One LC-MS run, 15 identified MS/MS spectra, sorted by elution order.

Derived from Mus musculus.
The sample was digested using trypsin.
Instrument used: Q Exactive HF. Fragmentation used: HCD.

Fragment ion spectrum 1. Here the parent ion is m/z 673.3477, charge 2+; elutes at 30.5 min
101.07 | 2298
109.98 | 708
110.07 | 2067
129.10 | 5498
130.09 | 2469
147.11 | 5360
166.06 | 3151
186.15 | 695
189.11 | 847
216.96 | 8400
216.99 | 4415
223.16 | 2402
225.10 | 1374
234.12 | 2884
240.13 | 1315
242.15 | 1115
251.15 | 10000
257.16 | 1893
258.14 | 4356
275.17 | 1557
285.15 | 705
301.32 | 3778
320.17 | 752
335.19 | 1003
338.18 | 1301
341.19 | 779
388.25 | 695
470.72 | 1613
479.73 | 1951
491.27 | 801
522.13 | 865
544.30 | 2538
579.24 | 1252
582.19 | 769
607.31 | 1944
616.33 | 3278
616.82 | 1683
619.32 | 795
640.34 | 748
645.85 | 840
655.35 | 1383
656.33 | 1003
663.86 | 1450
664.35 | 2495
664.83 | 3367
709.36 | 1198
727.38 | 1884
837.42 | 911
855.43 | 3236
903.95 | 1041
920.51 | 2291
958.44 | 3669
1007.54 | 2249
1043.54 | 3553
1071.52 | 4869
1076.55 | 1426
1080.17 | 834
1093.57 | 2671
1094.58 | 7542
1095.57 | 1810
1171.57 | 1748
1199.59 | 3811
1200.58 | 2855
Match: EEARQIQCLQK (confidence 0.99)
Modifications: none; Precursor mass error: -0.8 ppm; Intensity explained: 41%; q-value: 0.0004; Protein: cAMP-dependent protein kinase type I-alpha regulatory subunit (Prkar1a, Q9DBC7); Observed mass: 1344.681 Da; Residues the ladder does not order: A3-I6
Peak labels:
101.07  imm(Q)
129.10  y1-18
130.09  y1-17
147.11  y1
257.16  y2-18
258.14  y2-17
275.17  y2
388.25  y3
470.72  b8-18^2
479.73  b8^2
491.27  y4
544.30  y9^2
619.32  y5
664.35  precursor-18^2
664.83  precursor-17^2
709.36  b6-18
727.38  b6
837.42  b7-18
855.43  b7
958.44  b8
1043.54  a9
1071.52  b9
1199.59  b10

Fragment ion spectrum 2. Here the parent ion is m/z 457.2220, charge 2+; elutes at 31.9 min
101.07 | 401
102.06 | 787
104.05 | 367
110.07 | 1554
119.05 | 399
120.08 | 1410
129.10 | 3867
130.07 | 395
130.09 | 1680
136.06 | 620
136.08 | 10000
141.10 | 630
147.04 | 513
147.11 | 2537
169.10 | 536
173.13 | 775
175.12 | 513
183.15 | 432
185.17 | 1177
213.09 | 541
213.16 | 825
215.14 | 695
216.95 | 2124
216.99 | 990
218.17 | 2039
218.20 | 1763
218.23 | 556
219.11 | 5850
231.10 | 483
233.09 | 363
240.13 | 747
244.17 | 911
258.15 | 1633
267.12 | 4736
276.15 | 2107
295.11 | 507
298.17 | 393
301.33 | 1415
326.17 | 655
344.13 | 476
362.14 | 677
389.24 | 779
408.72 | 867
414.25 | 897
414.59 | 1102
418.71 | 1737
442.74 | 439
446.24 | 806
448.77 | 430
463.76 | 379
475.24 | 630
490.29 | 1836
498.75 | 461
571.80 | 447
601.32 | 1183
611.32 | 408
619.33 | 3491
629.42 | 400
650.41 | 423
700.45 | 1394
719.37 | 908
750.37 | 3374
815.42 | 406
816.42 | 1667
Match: YMETIEK (confidence 0.99)
Modifications: none; Precursor mass error: +3.5 ppm; Intensity explained: 50%; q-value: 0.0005; Protein: Protein phosphatase 1 regulatory subunit 21 (Ppp1r21, Q3TDD9); Observed mass: 912.429 Da; Residues the ladder does not order: none
Peak labels:
102.06  imm(E)
104.05  imm(M)
129.10  y1-18
130.09  y1-17
136.08  imm(Y)
147.11  y1
213.09  internal-ET-18
215.14  internal-TI
231.10  internal-ET
258.15  y2-18
267.12  a2
276.15  y2
295.11  b2
344.13  internal-MET-18
362.14  internal-MET
389.24  y3
490.29  y4
601.32  y5-18
619.33  y5
750.37  y6

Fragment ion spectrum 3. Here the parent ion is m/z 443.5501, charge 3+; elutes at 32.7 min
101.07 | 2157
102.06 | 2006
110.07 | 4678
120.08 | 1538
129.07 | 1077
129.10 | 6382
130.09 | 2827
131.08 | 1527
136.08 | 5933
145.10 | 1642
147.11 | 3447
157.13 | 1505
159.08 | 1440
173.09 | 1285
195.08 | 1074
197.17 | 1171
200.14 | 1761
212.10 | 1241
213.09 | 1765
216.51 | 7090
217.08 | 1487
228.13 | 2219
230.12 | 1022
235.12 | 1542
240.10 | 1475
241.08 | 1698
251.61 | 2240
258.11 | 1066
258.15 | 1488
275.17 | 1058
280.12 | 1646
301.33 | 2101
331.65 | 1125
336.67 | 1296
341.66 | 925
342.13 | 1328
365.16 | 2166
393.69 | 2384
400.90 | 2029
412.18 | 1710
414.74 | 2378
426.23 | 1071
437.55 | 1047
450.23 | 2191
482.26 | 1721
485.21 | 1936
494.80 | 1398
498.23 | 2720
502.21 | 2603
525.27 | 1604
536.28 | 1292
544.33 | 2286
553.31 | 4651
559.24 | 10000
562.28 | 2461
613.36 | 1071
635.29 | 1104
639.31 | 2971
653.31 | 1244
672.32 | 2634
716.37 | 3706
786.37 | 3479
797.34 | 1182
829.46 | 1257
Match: QETAINIGHSCR (confidence 0.99)
Modifications: none; Precursor mass error: -1.4 ppm; Intensity explained: 39%; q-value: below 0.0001; Protein: Phospholipid-transporting ATPase IA (Atp8a1, P70704); Observed mass: 1327.628 Da; Residues the ladder does not order: Q1-E2, T3-A4, S10-R12
Peak labels:
101.07  a1
102.06  imm(E)
110.07  imm(H)
230.12  a2
240.10  b2-18
241.08  b2-17
251.61  y4^2
258.11  b2
280.12  y5^2
336.67  y6^2
342.13  b3-17
365.16  y3
393.69  y7^2
412.18  b4-18
437.55  precursor-18^3
450.23  y8^2
502.21  y4
525.27  b5-18
536.28  y10^2
559.24  y5
639.31  b6-18
672.32  y6
786.37  y7

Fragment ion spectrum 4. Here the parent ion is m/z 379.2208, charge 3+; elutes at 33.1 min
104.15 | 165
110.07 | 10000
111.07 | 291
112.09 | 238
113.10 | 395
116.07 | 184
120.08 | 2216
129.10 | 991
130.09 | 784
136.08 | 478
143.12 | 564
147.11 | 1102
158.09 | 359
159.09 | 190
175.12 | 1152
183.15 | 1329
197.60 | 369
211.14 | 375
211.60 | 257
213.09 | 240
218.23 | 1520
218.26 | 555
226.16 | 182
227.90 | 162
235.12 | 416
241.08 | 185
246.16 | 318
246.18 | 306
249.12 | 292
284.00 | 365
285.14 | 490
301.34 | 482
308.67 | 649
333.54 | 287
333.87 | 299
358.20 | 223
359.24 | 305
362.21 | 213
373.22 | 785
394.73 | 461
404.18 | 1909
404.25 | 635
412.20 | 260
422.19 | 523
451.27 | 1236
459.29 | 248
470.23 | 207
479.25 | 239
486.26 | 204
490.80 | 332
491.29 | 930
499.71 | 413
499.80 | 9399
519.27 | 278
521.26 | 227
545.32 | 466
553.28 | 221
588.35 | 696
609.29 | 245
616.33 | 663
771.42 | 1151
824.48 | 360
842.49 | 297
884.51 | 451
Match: HPISRWIAR (confidence 0.99)
Modifications: none; Precursor mass error: -0.4 ppm; Intensity explained: 59%; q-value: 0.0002; Protein: NADH dehydrogenase [ubiquinone] 1 beta subcomplex subunit 5, mitochondrial (Ndufb5, Q9CQH3); Observed mass: 1134.641 Da; Residues the ladder does not order: S4-R5
Peak labels:
110.07  imm(H)
112.09  imm(R-17)
158.09  y1-17
159.09  imm(W)
175.12  y1
183.15  internal-PI-28
211.14  internal-PI
235.12  b2
246.16  y2
333.54  y8^3
333.87  y8^3 isotope
359.24  y3
373.22  precursor-18^3
394.73  y6^2
451.27  y7^2
490.80  y8-18^2
491.29  y8-17^2
499.80  y8^2
545.32  y4
771.42  y6-17
884.51  y7-17

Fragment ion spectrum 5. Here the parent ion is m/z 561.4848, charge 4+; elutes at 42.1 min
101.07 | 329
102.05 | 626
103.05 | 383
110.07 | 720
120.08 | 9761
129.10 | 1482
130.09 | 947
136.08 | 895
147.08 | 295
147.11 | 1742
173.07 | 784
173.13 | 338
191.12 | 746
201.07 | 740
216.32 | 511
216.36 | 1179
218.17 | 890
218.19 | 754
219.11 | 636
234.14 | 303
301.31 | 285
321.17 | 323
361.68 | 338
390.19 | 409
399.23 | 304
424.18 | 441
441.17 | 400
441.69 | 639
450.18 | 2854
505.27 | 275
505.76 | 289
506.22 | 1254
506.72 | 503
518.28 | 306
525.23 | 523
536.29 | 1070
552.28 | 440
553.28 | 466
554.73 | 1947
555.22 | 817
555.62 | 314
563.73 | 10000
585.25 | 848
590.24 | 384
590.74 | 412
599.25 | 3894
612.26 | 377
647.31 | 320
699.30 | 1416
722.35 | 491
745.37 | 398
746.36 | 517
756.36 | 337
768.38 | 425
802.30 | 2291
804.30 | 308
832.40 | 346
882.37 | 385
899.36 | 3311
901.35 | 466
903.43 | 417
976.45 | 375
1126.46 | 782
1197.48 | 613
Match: ERLHGEGCEDAFPCSSTCSSK (confidence 0.99)
Modifications: none; Precursor mass error: +0.5 ppm; Intensity explained: 82%; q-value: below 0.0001; Protein: Inositol polyphosphate-4-phosphatase type I A (Inpp4a, D3Z230); Observed mass: 2241.910 Da; Residues the ladder does not order: E1-L3, G5-E6
Peak labels:
102.05  a1
110.07  imm(H)
120.08  imm(F)
129.10  y1-18
130.09  y1-17
147.11  y1
173.07  internal-PC-28
191.12  b3-18^2
201.07  internal-PC
219.11  internal-AF
234.14  y2
321.17  y3
361.68  b6^2
390.19  b7^2
399.23  b3
424.18  y4
441.17  y9-18^2
441.69  b8^2
450.18  y9^2
506.22  b9^2
518.28  b4-18
525.23  y5
536.29  b4
554.73  b10-18^2
555.22  b10-17^2
563.73  b10^2
590.24  b11-18^2
590.74  b11-17^2
599.25  b11^2
612.26  y6
699.30  y7
722.35  b6
802.30  y8
882.37  b8
899.36  y9
901.35  b17-18^2
1126.46  b10
1197.48  b11

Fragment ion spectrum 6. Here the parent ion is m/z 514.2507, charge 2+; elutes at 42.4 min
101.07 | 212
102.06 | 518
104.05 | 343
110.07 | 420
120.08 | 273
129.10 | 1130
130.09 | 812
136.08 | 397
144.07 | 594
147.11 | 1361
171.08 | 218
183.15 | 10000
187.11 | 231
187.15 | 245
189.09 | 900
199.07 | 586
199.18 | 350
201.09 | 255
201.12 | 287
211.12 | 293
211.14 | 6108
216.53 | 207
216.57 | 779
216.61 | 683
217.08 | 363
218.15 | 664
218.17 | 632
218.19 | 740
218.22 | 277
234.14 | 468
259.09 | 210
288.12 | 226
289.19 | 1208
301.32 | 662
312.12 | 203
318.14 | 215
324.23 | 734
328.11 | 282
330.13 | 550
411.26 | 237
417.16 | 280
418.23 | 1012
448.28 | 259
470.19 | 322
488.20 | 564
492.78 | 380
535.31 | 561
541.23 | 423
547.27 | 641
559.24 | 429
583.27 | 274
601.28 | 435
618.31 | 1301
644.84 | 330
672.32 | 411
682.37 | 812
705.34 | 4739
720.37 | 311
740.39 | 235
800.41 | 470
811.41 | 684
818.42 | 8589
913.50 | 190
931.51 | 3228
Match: DTEFSTISK (confidence 0.90)
Modifications: none; Precursor mass error: -0.1 ppm; Intensity explained: 15%; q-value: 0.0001; Protein: Gamma-aminobutyric acid receptor subunit alpha-3 (Gabra3, P26049); Observed mass: 1026.487 Da; Residues the ladder does not order: D1-T2, T6-I7
Peak labels:
102.06  imm(E)
120.08  imm(F)
129.10  y1-18
130.09  y1-17
147.11  y1
189.09  a2
199.07  b2-18
217.08  b2
234.14  y2
328.11  b3-18
448.28  y4
535.31  y5
682.37  y6
811.41  y7

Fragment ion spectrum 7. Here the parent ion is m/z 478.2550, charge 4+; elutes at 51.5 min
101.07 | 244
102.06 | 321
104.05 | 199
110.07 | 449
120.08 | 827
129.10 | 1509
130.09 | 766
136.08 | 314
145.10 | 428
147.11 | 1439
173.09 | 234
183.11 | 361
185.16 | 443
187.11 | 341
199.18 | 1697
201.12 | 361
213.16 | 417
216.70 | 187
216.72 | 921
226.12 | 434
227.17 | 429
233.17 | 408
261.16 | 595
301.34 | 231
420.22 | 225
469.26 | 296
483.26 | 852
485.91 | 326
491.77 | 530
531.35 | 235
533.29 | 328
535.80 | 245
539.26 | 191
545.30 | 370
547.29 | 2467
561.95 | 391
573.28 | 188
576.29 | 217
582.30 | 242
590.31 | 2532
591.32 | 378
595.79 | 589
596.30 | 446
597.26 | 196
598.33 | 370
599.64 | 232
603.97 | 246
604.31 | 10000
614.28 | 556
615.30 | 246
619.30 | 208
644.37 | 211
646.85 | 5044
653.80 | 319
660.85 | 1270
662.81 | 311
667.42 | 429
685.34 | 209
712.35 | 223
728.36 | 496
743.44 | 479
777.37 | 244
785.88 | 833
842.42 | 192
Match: ILLDLQRTHEDESVNK (confidence 0.90)
Modifications: none; Precursor mass error: +0.2 ppm; Intensity explained: 23%; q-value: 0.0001; Protein: Inositol hexakisphosphate and diphosphoinositol-pentakisphosphate kinase 1 (Ppip5k1, A2ARP1); Observed mass: 1908.991 Da; Residues the ladder does not order: L5-D11, E12-V14
Peak labels:
101.07  imm(Q)
102.06  imm(E)
110.07  imm(H)
129.10  y1-18
130.09  y1-17
147.11  y1
199.18  a2
227.17  b2
261.16  y2
485.91  y12^3
561.95  y14^3
576.29  y5
599.64  y15^3
662.81  y11-18^2
728.36  y12^2
777.37  y13-17^2
785.88  y13^2
842.42  y14^2

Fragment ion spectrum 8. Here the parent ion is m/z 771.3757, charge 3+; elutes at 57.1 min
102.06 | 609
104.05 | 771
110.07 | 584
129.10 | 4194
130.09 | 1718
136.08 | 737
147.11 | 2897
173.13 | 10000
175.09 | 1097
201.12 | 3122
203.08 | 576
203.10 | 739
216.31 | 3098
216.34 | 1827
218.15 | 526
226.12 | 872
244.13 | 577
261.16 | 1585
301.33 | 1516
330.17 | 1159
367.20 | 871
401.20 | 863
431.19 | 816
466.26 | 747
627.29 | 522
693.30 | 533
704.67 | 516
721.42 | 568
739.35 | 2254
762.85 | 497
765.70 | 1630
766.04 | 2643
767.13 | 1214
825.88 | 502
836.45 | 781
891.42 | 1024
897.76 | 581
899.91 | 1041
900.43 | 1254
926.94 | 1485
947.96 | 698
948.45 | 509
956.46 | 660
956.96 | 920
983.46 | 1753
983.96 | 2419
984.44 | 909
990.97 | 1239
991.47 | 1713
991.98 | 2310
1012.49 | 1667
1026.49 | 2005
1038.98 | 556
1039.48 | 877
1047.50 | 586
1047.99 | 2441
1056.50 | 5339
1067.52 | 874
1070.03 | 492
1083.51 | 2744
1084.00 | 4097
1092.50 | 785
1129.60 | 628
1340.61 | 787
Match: SIEALMEMNRRQTYEQANK (confidence 0.90)
Modifications: none; Precursor mass error: +0.2 ppm; Intensity explained: 68%; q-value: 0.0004; Protein: Disks large homolog 3 (Dlg3, P70175); Observed mass: 2311.105 Da; Residues the ladder does not order: S1-I2, M6-E15
Peak labels:
102.06  imm(E)
104.05  imm(M)
129.10  y1-18
130.09  y1-17
136.08  imm(Y)
147.11  y1
173.13  a2
201.12  b2
244.13  y2-17
261.16  y2
330.17  b3
401.20  b4
704.67  y17^3
765.70  precursor-17^3
766.04  precursor-17^3 isotope
825.88  y13-17^2
899.91  y14^2
926.94  b15^2
947.96  y15-17^2
956.46  y15^2
956.96  y15^2 isotope
983.46  y16-17^2
983.96  y16-17^2 isotope
990.97  b16^2
991.47  b16^2 isotope
991.98  y16^2
1026.49  b17^2
1047.50  y17-18^2
1047.99  y17-17^2
1056.50  y17^2
1083.51  b18^2
1084.00  b18^2 isotope

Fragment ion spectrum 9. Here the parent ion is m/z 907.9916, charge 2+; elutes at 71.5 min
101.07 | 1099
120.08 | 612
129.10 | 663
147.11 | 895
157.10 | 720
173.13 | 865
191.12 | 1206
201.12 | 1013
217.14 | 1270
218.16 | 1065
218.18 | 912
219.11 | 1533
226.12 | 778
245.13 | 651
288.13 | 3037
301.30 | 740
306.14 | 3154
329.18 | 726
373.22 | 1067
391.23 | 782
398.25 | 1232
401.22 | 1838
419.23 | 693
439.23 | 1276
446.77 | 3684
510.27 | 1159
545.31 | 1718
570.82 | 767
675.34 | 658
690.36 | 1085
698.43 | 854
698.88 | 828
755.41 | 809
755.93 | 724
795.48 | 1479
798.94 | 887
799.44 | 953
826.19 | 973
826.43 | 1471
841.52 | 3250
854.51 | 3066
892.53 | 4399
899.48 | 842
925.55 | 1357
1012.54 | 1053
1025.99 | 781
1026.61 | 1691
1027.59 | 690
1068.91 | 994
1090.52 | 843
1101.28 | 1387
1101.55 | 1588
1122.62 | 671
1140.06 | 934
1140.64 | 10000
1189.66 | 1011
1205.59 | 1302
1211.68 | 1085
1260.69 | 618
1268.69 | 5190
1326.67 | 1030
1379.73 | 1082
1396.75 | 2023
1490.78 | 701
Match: AFSIQGAPSDSGPLRIAK (confidence 0.90)
Modifications: none; Precursor mass error: +0.0 ppm; Intensity explained: 51%; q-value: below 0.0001; Observed mass: 1813.969 Da; Residues the ladder does not order: A1-F2, P8-D10, S11-A17
Peak labels:
101.07  imm(Q)
120.08  imm(F)
129.10  y1-18
147.11  y1
191.12  a2
201.12  y2-17
219.11  b2
226.12  internal-GAP
288.13  b3-18
306.14  b3
329.18  internal-SIQ
391.23  a4
401.22  b4-18
419.23  b4
570.82  y11^2
675.34  b7
690.36  y14-17^2
698.88  y14^2
798.94  y16^2
799.44  y16^2 isotope
841.52  y8
899.48  precursor-17^2
1122.62  y11-18
1140.64  y11
1211.68  y12
1268.69  y13
1379.73  y14-17
1396.75  y14

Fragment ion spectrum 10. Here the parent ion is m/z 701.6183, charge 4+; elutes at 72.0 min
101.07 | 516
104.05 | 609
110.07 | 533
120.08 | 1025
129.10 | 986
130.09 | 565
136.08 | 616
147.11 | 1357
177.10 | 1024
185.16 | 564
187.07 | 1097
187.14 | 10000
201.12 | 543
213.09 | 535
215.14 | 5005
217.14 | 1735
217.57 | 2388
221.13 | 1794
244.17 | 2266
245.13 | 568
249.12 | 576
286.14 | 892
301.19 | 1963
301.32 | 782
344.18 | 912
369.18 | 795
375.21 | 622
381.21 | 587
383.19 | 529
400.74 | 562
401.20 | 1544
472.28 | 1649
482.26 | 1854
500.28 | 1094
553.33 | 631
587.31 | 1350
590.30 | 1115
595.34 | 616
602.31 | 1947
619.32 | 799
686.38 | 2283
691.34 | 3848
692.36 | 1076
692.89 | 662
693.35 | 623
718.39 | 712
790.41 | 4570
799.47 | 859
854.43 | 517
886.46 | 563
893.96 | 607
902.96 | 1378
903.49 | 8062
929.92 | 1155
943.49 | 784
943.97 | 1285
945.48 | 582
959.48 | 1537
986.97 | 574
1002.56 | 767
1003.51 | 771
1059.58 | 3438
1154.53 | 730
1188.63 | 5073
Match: RSTELVLSPDMPRTSNTSLVTSFHK (confidence 0.90)
Modifications: none; Precursor mass error: +3.8 ppm; Intensity explained: 16%; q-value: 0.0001; Protein: RB1-inducible coiled-coil protein 1 (Rb1cc1, B2RX00); Observed mass: 2802.444 Da; Residues the ladder does not order: R1-L5, P9-T17, S18-L19, T21-H24
Peak labels:
104.05  imm(M)
110.07  imm(H)
120.08  imm(F)
129.10  y1-18
130.09  y1-17
147.11  y1
587.31  b5
602.31  y11-17^2
619.32  y5
686.38  b6
718.39  y6
799.47  b7
886.46  b24^3
943.49  b17^2
959.48  y17^2

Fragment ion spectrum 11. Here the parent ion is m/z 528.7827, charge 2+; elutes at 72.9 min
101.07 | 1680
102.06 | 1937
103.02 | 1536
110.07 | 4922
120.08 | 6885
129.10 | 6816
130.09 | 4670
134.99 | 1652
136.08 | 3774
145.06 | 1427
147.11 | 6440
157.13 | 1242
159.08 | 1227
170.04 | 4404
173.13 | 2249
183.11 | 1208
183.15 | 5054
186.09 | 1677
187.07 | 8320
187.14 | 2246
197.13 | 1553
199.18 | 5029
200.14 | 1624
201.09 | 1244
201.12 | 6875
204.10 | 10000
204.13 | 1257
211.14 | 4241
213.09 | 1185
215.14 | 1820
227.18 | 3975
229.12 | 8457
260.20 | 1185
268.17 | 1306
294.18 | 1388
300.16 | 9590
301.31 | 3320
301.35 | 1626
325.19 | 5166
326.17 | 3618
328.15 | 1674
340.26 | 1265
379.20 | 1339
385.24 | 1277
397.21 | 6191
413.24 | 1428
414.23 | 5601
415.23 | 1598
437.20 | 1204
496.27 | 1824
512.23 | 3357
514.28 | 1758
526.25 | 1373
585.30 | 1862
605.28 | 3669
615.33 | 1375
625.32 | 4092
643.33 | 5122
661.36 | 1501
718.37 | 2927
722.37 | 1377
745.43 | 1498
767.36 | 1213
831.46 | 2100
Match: VEALTEPLNA (confidence 0.99)
Modifications: none; Precursor mass error: +0.9 ppm; Intensity explained: 42%; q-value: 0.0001; Protein: CKLF-like MARVEL transmembrane domain-containing protein 6 (Cmtm6, Q9CZ69); Observed mass: 1055.551 Da; Residues the ladder does not order: V1-E2, P7-L8, N9-A10
Peak labels:
102.06  imm(E)
186.09  y2-18
187.07  y2-17
201.12  a2
204.10  y2
229.12  b2
300.16  b3
325.19  internal-PLN
328.15  internal-TEP
385.24  a4
397.21  y4-17
413.24  b4
414.23  y4
496.27  b5-18
514.28  b5
526.25  y5-17
615.33  a6
625.32  b6-18
643.33  b6
722.37  b7-18

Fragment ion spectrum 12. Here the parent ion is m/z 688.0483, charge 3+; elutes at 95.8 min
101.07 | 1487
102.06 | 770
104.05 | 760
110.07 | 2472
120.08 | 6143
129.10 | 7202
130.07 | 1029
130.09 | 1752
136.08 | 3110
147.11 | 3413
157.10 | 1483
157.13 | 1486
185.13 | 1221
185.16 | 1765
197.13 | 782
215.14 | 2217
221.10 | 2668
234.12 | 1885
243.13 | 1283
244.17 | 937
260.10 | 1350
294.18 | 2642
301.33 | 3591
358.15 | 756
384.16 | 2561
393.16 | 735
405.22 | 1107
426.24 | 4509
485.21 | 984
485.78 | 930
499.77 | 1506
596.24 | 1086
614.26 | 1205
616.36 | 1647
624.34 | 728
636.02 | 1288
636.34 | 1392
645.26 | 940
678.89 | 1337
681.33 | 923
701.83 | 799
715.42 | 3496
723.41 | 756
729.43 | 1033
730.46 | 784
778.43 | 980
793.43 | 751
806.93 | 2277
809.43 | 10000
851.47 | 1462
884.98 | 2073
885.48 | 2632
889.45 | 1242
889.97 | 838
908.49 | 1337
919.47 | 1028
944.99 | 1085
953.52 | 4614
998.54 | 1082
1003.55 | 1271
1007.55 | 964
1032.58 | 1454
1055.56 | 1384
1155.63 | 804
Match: GVPAARDIVQFVPFRDFK (confidence 0.90)
Modifications: none; Precursor mass error: +3.4 ppm; Intensity explained: 42%; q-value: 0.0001; Protein: Copine-6 (Cpne6, Q9Z140); Observed mass: 2061.123 Da; Residues the ladder does not order: G1-V2, P3-Q10, P13-D16
Peak labels:
101.07  imm(Q)
120.08  imm(F)
129.10  a2
130.09  y1-17
147.11  y1
157.10  b2
294.18  y2
405.22  y6^2
636.02  y16^3
809.43  y6
884.98  b16^2
885.48  b16^2 isotope
908.49  y7
944.99  y16-17^2
953.52  y16^2
1007.55  b10
1055.56  y8

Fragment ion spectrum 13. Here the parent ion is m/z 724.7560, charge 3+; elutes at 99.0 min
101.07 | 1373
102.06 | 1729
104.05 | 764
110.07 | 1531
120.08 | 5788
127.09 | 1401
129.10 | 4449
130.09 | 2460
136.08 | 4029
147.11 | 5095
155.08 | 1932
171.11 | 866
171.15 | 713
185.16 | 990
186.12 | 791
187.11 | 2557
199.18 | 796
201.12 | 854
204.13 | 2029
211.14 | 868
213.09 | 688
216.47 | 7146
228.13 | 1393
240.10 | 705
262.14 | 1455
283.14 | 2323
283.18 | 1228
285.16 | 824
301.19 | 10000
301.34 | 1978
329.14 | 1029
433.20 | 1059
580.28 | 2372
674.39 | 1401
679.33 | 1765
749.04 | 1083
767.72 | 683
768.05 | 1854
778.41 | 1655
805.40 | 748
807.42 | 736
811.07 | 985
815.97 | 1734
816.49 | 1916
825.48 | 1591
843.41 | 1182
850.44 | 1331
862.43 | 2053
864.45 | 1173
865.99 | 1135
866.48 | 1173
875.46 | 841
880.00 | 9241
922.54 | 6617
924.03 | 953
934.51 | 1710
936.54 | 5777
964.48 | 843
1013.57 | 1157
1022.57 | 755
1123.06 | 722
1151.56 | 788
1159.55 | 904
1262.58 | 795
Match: AERILLEPYRYLLQLPGK (confidence 0.90)
Modifications: none; Precursor mass error: -0.2 ppm; Intensity explained: 52%; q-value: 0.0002; Protein: Geranylgeranyl pyrophosphate synthase (Ggps1, Q9WTN0); Observed mass: 2171.246 Da; Residues the ladder does not order: A1-E7, Y9-L13
Peak labels:
101.07  imm(Q)
102.06  imm(E)
127.09  internal-PG-28
129.10  y1-18
130.09  y1-17
136.08  imm(Y)
147.11  y1
155.08  internal-PG
186.12  y2-18
187.11  y2-17
204.13  y2
211.14  internal-LP
283.18  b5-18^2
301.19  y3
674.39  y11^2
815.97  b13^2
825.48  b7
880.00  b14^2
922.54  b8
936.54  b15^2
1013.57  b17^2

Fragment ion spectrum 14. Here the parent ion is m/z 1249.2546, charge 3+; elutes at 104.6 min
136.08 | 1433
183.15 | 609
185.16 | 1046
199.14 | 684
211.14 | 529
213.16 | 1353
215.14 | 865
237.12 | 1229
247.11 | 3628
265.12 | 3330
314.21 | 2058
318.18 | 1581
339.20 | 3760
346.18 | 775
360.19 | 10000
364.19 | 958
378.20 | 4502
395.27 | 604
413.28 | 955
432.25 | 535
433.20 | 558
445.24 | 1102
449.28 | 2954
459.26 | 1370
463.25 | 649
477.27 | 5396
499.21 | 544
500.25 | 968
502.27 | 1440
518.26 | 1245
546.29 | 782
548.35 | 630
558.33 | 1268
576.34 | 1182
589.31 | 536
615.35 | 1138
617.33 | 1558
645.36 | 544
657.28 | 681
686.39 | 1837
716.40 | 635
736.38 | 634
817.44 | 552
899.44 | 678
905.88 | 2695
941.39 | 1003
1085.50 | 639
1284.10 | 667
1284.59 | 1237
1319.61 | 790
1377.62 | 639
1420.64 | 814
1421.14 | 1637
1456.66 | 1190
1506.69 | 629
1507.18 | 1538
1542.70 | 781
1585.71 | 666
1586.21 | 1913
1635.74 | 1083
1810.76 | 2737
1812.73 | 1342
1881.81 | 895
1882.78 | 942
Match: YTIVVSATASDAAPLQYLAPYSGCSMGEYFRDNGK (confidence 0.90)
Modifications: none; Precursor mass error: -0.5 ppm; Intensity explained: 84%; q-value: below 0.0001; Protein: ATP synthase F(1) complex subunit alpha, mitochondrial (Atp5f1a, Q03265); Observed mass: 3744.742 Da; Residues the ladder does not order: Y1-T2, S6-A7, T8-A9, S10-D11, A13-L18, P20-M26, G27-E28, N33-K35
Peak labels:
136.08  imm(Y)
183.15  internal-PL-28
185.16  internal-IV-28
199.14  internal-VV
211.14  internal-PL
213.16  internal-IV
215.14  internal-TI
237.12  a2
247.11  b2-18
265.12  b2
314.21  internal-TIV
318.18  y3
339.20  internal-PLQ
360.19  b3-18
378.20  b3
413.28  internal-TIVV
433.20  y4
445.24  internal-YLAP
449.28  a4
459.26  b4-18
477.27  b4
502.27  internal-PLQY
548.35  a5
558.33  b5-18
576.34  b5
589.31  y5
615.35  internal-PLQYL
645.36  b6-18
686.39  internal-PLQYLA
716.40  b7-18
736.38  y6
817.44  b8-18
899.44  y7
905.88  y16^2
941.39  y17^2
1085.50  y9
1284.10  y23^2
1284.59  y23^2 isotope
1319.61  y24^2
1420.64  y26^2
1421.14  y26^2 isotope
1506.69  y28^2
1507.18  y28^2 isotope
1585.71  y30^2
1586.21  y30^2 isotope
1810.76  y16
1881.81  y17

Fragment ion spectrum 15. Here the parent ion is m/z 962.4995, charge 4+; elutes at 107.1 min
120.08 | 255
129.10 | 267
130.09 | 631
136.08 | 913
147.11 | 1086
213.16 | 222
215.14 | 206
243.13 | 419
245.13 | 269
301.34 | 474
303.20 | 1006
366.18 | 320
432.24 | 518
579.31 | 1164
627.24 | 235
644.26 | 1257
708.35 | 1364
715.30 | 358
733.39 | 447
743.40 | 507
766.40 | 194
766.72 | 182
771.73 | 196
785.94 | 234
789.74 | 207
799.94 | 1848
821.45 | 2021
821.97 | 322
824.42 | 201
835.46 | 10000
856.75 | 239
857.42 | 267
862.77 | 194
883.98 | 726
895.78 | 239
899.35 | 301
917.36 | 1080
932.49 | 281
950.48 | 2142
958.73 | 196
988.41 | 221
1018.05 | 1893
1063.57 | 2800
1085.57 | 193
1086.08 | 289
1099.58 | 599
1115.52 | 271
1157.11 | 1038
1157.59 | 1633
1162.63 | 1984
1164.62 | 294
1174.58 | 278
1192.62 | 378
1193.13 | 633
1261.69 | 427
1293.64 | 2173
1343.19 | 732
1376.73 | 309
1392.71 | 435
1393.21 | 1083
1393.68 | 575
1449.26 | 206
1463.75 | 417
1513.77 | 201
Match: IMLPPRNRGSVTYIAPPGNYDASDVVLELEFEGVK (confidence 0.99)
Modifications: none; Precursor mass error: +0.7 ppm; Intensity explained: 82%; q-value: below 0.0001; Protein: V-type proton ATPase catalytic subunit A (Atp6v1a, P50516); Observed mass: 3845.969 Da; Residues the ladder does not order: I1-M2, L3-Y13, P17-N19, G33-V34
Peak labels:
120.08  imm(F)
129.10  y1-18
130.09  y1-17
136.08  imm(Y)
147.11  y1
213.16  internal-VL
215.14  internal-LE-28
243.13  internal-LE
245.13  b2
303.20  y3
366.18  internal-PPGN
432.24  y4
579.31  y5
644.26  internal-PPGNYD
708.35  y6
733.39  b20^3
743.40  b13^2
771.73  b21^3
799.94  b14^2
821.45  y7
824.42  b23^3
835.46  b15^2
862.77  b24^3
883.98  b16^2
895.78  b25^3
950.48  y8
1018.05  b19^2
1063.57  y9
1099.58  b20^2
1162.63  y10
1192.62  b22^2
1193.13  b22^2 isotope
1261.69  y11
1293.64  b24^2
1343.19  b25^2
1376.73  y12
1392.71  b26^2
1393.21  b26^2 isotope
1449.26  b27^2
1463.75  y13
1513.77  b28^2